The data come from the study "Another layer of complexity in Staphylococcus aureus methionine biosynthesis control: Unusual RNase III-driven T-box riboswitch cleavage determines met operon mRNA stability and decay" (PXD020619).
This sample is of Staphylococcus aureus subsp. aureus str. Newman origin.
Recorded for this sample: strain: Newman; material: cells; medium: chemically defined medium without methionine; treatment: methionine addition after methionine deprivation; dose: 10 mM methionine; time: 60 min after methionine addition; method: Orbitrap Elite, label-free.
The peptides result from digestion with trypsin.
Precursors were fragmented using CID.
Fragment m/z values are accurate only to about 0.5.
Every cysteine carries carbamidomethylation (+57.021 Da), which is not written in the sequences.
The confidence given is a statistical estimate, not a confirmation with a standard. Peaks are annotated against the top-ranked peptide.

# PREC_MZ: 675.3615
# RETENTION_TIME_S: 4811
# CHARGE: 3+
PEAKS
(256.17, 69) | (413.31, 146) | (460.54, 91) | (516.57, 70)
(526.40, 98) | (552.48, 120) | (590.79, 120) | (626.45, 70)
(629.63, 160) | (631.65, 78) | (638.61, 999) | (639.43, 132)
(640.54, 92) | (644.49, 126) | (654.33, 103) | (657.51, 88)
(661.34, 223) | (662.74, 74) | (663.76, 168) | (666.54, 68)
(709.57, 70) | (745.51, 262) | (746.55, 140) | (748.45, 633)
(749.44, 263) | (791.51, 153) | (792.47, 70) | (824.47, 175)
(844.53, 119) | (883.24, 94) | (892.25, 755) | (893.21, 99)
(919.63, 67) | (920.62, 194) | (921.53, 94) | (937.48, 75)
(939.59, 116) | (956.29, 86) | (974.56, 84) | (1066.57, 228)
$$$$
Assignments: {"590.79": "b10 2+", "626.45": "y6-H2O", "644.49": "y6", "661.34": "y12 2+", "709.57": "y13 2+", "745.51": "y7", "746.55": "y7 isotope", "824.47": "b15-H2O 2+", "844.53": "y8", "883.24": "y16-H2O 2+", "892.25": "y16 2+", "939.59": "b17 2+", "956.29": "y17 2+", "974.56": "y9-NH3"}
Best match: IQVEHPVTEM[+15.9949]VTGIDLVK
Match probability: 90%
Order not fixed by the main ion series: V3-H5, V7-M10, G13-V17